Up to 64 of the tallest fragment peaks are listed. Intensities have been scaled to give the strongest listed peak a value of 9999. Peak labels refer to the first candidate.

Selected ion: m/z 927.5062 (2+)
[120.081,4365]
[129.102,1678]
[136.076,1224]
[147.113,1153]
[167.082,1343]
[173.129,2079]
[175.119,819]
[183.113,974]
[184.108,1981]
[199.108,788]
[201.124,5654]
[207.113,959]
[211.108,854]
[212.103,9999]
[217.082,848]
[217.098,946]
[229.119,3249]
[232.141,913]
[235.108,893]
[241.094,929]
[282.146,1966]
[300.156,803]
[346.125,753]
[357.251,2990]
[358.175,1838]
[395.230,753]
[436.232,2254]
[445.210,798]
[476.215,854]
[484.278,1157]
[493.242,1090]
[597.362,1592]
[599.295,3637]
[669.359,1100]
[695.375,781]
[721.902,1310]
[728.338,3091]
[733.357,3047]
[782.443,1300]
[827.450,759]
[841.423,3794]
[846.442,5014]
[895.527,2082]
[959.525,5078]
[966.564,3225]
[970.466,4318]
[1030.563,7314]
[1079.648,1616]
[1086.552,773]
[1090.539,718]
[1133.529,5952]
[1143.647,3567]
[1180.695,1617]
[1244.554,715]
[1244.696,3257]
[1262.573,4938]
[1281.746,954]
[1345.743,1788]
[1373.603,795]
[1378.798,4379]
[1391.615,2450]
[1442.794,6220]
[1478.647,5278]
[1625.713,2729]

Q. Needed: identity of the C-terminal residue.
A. K, that is, lysine.

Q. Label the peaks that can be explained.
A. 1030.563 [y9], 1442.794 [y13], 201.124 [b2], 959.525 [y8], 846.442 [y7], 1378.798 [y13-CH4SO], 1143.647 [y10], 1244.696 [y11], 966.564 [y9-CH4SO], 733.357 [y6], 357.251 [y3], 895.527 [y8-CH4SO], 173.129 [a2], 282.146 [PTT-H2O internal], 1345.743 [y12], 129.102 [y1-H2O], 1180.695 [y11-CH4SO], 1079.648 [y10-CH4SO], 597.362 [PTTLAI internal], 721.902 [y13 2+], 782.443 [y7-CH4SO], 484.278 [PTTLA internal], 147.113 [y1], 669.359 [y6-CH4SO], 183.113 [b2-H2O], 1281.746 [y12-CH4SO], 300.156 [PTT internal], 827.450 [y15 2+]

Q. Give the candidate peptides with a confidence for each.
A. SIPNPTTLAIINM[+15.9949]DPLK, near certain, 99%

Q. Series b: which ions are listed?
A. b2.

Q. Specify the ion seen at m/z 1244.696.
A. Ion: y11. m/z: 1244.696. Corresponds to the last 11 residues (TLAIINMDPLK), charge 1+.

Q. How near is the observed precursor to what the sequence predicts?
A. Calculation gives m/z 927.5057, hence an error of +0.5 ppm.